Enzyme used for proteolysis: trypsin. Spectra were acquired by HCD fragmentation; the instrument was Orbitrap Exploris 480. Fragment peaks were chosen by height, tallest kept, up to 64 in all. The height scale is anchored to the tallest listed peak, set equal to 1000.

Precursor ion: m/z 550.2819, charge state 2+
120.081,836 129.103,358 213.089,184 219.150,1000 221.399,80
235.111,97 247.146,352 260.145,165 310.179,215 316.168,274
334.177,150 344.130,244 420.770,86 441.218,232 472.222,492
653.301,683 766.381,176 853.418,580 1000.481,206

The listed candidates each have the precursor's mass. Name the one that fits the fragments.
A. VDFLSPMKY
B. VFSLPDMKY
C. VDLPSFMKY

Final answer: B, VFSLPDMKY. Looking at matched b and y ions, we get 3 for A, 8 for B and 3 for C.

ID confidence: firm
Annotated peaks: 120.08 immonium F | 213.09 internal PD | 219.15 a2 | 235.11 internal FS | 247.15 b2 | 260.15 internal MK | 310.18 y2 | 316.17 b3-H2O | 334.18 b3 | 344.13 internal PDM | 441.22 y3 | 472.22 internal PDMK | 653.30 y5 | 766.38 y6 | 853.42 y7 | 1000.48 y8